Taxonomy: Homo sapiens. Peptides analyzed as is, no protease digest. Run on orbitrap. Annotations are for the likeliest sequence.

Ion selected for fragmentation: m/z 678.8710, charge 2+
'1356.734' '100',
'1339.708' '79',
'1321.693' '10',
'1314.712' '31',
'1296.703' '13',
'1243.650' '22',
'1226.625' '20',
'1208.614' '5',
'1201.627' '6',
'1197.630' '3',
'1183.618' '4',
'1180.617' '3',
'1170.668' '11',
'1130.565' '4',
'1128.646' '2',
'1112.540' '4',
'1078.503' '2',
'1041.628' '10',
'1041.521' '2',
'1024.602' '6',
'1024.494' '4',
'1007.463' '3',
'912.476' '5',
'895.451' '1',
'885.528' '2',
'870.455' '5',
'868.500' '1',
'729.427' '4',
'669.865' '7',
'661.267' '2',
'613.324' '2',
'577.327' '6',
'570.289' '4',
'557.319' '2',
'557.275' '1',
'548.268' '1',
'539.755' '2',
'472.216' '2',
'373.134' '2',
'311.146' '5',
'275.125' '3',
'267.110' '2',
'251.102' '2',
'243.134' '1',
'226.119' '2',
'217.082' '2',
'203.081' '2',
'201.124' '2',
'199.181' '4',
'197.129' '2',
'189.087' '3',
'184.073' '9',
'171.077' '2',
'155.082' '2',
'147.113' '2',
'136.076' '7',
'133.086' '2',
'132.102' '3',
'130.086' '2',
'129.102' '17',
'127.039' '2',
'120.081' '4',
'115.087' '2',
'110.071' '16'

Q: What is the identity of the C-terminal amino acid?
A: L/I, that is, leucine or isoleucine.

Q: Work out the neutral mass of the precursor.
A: Neutral mass: 1355.727 Da; formula: (m/z − 1.00728) × 2.

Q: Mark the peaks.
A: 132.102 y1, 729.427 y7, 885.528 y8, 1041.628 y9, 1170.668 y10, 472.216 b4, 912.476 b8, 1041.521 b9, 613.324 b11++, 868.500 y8-NH3, 1024.602 y9-NH3, 577.327 y10-NH3++, 895.451 b8-NH3, 1024.494 b9-NH3, 548.268 b10-NH3++, 1208.614 b11-NH3, 669.865 precursor-H2O++, 1356.734 precursor

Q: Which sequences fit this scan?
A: GEERRGAREALL
Match probability: 99%

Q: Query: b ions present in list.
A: b4, b8, b9 and b11.

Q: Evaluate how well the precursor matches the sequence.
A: The calculated m/z is 678.8708, so the error is +0.4 ppm.

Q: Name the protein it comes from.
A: Leucine-rich repeat-containing protein 58 (LRRC58, Q96CX6), residues 36 to 47.

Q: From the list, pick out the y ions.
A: y1, y7, y8, y9 and y10.